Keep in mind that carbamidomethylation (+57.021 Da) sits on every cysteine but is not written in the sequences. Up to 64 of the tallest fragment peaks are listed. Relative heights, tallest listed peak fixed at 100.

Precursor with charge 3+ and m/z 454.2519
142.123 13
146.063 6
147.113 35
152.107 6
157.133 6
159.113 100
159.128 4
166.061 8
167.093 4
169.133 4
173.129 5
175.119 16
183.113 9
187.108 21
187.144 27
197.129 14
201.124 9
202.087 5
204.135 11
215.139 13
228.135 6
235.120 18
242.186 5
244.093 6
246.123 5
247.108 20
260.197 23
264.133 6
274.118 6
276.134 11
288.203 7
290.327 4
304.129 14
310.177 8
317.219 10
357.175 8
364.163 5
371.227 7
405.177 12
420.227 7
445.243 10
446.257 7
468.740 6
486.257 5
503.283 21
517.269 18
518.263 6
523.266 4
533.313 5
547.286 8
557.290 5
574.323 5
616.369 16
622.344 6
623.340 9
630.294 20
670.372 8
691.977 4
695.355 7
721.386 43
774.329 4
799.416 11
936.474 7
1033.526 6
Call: LTLPHEHLCLK - 0.99
Elemental formula: C61H101N17O16S
Explained intensity: 25%
Bond coverage: 9 of 10
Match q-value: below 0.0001
Source protein: Cadherin EGF LAG seven-pass G-type receptor 2 (CELSR2, G3MXZ5)
Location: 126-136
Taxon: Bos taurus
Neutral mass: 1359.734 Da
Order not shown by the fragments: L1-T2
Interpreted peaks: y1 (147.113); a2 (187.144); y2 (260.197); y8++ (517.269); b2-H2O (197.129); b2 (215.139); y6 (799.416); y5 (670.372); y3 (420.227); y7 (936.474); y8 (1033.526); y7++ (468.740); y4 (533.313); PHE internal (364.163); y2-H2O (242.186)

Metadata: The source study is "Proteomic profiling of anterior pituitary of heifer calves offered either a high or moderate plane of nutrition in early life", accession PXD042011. The analysed material came from Bos taurus. Recorded for this sample: material: anterior pituitary; time: 21 weeks of age. Proteolytic enzyme: trypsin. Precursors were fragmented using HCD; instrument: Q Exactive HF.